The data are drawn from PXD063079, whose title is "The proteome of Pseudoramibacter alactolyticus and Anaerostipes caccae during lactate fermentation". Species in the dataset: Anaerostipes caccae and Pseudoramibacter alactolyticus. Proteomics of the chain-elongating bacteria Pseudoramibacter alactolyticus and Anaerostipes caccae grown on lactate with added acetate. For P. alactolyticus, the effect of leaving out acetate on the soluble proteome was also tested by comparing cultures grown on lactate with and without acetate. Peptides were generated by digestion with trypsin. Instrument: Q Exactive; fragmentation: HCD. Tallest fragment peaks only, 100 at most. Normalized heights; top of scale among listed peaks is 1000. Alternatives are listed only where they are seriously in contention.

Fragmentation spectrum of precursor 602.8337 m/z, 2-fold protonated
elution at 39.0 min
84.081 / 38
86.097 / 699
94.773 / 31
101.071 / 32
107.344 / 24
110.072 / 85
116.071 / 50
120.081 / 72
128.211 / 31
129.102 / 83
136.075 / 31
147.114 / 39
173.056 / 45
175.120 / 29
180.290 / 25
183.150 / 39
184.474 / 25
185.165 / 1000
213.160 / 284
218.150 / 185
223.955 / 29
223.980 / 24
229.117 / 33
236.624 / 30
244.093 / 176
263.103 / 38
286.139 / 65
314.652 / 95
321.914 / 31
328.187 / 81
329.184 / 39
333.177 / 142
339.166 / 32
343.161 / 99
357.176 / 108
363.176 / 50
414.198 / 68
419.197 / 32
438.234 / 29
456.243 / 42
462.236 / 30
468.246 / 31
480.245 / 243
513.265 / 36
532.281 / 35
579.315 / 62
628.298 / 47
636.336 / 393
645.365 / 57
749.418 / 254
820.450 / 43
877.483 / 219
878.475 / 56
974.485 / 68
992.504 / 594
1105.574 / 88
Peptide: VLDGAIGVFDAK (0.99)
Mods: none
Chemical formula: C55H89N13O17
Calculated mass: 1203.6499 Da
Precursor mass error: +2.4 ppm
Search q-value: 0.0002
Species: Anaerostipes caccae
Peaks accounted for: {"185.165": "a2", "86.097": "immonium L/I", "992.504": "y10", "636.336": "y6", "213.160": "b2", "749.418": "y7", "480.245": "y4", "877.483": "y9", "218.150": "y2", "244.093": "internal-DGA", "333.177": "y3", "357.176": "internal-LDGA", "129.102": "y1-H2O", "328.187": "b3", "120.081": "immonium F", "974.485": "y10-H2O", "286.139": "internal-LDG", "579.315": "y5", "173.056": "internal-DG", "820.450": "y8", "456.243": "b5", "147.114": "y1", "84.081": "immonium K-NH3", "263.103": "internal-FD", "229.117": "internal-LD", "462.236": "y4-H2O", "438.234": "b5-H2O"}